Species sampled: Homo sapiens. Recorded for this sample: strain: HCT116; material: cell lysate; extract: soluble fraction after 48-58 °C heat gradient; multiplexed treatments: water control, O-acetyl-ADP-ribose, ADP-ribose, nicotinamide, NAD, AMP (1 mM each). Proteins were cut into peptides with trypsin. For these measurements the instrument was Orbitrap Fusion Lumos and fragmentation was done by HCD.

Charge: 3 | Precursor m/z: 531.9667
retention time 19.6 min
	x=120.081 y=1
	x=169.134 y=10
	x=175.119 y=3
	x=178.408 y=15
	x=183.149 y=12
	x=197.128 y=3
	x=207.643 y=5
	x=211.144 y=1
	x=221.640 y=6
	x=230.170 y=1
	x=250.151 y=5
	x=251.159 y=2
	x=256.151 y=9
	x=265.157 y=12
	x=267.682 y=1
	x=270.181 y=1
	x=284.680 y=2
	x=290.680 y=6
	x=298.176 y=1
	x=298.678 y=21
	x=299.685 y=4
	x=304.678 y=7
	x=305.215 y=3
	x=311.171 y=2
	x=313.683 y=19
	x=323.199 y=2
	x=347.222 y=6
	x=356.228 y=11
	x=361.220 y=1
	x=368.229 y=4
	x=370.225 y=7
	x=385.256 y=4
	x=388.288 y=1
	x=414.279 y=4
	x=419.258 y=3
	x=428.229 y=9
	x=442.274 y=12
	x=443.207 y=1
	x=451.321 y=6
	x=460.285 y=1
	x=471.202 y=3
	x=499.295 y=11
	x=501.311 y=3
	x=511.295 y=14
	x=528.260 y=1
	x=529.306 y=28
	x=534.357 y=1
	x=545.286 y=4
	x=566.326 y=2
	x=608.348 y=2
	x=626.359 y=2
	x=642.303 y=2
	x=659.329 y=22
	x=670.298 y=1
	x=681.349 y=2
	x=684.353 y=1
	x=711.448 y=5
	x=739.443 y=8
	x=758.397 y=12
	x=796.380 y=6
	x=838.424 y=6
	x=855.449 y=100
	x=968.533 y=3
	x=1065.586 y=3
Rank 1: [+304.2071]-HSPIPVNC[+57.0215]PIR [near certain]
Modifications: a TMTpro tag on the N-terminus and carbamidomethylation on C8
Molecular formula: C64[13C]7H117N19[15N]2O18S
Calculated mass: 1592.8782 Da
Precursor mass error: +0.1 ppm
Explained intensity: 74%
Source protein: Palmitoyl-protein thioesterase ABHD10, mitochondrial (ABHD10, Q9NUJ1)
Location: 232-242
Organism: Homo sapiens
Neutral mass: 1592.878 Da
Order not shown by the fragments: P9-I10
Peaks accounted for: 169.13 internal PV-CO; 175.12 y1; 183.15 internal PI-CO; 197.13 internal PV; 211.14 internal PI; 221.64 b1 2+; 256.15 b2-H2O 2+; 265.16 b2 2+; 298.18 internal SPI; 304.68 b3-H2O 2+; 305.22 intact tag; 311.17 internal PVN; 313.68 b3 2+; 361.22 b4-H2O 2+; 368.23 y3-NH3; 370.23 b4 2+; 385.26 y3; 414.28 a1; 428.23 y7 2+; 442.27 b1; 471.20 internal PVNC[+57.0215]; 501.31 a2; 511.30 b2-H2O; 528.26 y4-NH3; 529.31 b2; 545.29 y4; 608.35 b3-H2O; 626.36 b3; 642.30 y5-NH3; 659.33 y5; 711.45 a4; 739.44 b4; 758.40 y6; 838.42 y7-NH3; 855.45 y7; 968.53 y8; 1065.59 y9